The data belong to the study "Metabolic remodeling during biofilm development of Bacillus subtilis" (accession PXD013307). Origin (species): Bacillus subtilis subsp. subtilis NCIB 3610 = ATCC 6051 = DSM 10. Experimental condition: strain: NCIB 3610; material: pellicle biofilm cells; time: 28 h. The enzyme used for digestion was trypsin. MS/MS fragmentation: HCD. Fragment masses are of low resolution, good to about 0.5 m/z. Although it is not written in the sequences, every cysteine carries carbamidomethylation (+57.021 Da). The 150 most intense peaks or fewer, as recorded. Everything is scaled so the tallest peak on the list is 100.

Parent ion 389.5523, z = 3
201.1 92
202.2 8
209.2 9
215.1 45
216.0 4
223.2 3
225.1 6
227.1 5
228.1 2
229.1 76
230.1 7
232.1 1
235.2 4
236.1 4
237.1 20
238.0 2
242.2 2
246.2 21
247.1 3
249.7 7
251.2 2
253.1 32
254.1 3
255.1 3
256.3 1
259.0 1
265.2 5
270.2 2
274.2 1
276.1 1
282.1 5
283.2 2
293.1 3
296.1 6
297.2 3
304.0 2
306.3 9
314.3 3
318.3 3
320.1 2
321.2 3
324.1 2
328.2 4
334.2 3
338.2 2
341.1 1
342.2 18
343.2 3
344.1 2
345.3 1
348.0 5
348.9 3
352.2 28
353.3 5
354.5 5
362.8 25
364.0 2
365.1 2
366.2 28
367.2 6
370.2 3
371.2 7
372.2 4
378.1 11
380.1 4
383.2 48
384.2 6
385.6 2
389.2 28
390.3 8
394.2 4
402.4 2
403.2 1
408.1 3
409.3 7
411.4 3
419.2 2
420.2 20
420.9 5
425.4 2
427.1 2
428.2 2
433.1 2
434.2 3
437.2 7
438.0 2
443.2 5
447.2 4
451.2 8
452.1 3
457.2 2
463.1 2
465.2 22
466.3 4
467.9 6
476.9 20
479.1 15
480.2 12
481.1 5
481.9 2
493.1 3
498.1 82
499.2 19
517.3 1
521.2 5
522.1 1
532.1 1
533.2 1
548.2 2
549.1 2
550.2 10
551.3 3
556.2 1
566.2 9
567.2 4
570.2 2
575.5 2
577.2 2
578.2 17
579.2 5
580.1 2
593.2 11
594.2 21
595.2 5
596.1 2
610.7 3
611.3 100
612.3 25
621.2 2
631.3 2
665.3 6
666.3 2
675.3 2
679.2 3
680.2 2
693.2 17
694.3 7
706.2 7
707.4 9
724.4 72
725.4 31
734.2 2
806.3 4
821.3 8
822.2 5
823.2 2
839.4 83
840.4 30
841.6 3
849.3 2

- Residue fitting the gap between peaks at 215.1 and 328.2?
  The separation is 113.1, consistent with leucine or isoleucine (L/I) at residue mass 113.1.

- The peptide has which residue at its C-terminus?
  Lysine, written K.

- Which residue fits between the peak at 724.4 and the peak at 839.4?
  Observed difference: 115.0. Matching residue: aspartate (D). Residue mass: 115.0.

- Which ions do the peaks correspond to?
  246.2 (y2) | 383.2 (y3) | 498.1 (y4) | 611.3 (y5) | 306.3 (y5++) | 724.4 (y6) | 362.8 (y6++) | 839.4 (y7) | 420.2 (y7++) | 476.9 (y8++) | 215.1 (b2) | 328.2 (b3) | 443.2 (b4) | 229.1 (y2-NH3) | 366.2 (y3-NH3) | 707.4 (y6-NH3) | 367.2 (y3-NH3 13C) | 384.2 (y3 13C) | 499.2 (y4 13C) | 612.3 (y5 13C) | 725.4 (y6 13C) | 840.4 (y7 13C)

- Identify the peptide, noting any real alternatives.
  DVLDLIDHVK
Est. probability: 99%
Lower-ranked matches: n/a

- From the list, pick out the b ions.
  b2, b3 and b4.

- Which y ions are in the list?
  y2, y3, y4, y5, y6, y7 and y8.

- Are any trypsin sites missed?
  No site was missed.